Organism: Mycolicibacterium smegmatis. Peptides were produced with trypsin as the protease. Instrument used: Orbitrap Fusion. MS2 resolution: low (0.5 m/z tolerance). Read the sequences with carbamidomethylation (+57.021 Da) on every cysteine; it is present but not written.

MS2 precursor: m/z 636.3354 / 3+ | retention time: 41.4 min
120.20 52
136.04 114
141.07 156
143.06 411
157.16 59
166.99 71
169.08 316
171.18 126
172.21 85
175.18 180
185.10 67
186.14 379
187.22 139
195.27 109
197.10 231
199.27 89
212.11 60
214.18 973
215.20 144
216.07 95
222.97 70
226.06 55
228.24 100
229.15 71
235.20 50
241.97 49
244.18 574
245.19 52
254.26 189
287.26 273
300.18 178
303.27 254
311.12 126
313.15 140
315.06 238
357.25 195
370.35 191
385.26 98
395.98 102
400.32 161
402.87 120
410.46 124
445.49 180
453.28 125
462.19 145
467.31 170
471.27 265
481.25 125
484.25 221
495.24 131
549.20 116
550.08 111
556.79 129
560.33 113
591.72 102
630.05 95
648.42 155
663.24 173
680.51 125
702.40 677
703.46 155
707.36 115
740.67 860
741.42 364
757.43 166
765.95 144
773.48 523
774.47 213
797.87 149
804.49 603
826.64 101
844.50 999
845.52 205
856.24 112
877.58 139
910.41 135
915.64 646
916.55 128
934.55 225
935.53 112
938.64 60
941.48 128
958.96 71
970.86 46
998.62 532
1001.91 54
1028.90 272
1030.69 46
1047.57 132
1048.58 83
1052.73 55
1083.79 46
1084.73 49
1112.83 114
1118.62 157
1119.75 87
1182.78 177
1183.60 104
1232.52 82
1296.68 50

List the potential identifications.
VNVNGGAIAIGHPIGM[+15.9949]SGAR
Assignment confidence: very high, 99%
Runners-up: none found

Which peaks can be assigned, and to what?
mz,ion
175.18,y1
186.14,a2
214.18,b2
228.24,y2-H2O
303.27,y3
402.87,y8++
467.31,b5-NH3
471.27,y9++
648.42,y13++ or b14-H2O++
707.36,y7
740.67,y16++
804.49,y8
941.48,y9
998.62,y10
1182.78,y12 or b13-H2O

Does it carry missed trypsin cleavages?
It has none.

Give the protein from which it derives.
Probable acetyl-CoA acetyltransferase (MSMEG_4920, A0R1Y7), residues 334 to 353.

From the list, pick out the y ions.
y1, y3, y7, y8, y9, y10 and y16.

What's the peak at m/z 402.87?
Peak at m/z 402.87, assigned y8++: the last 8 residues (PIGMSGAR), charge 2+.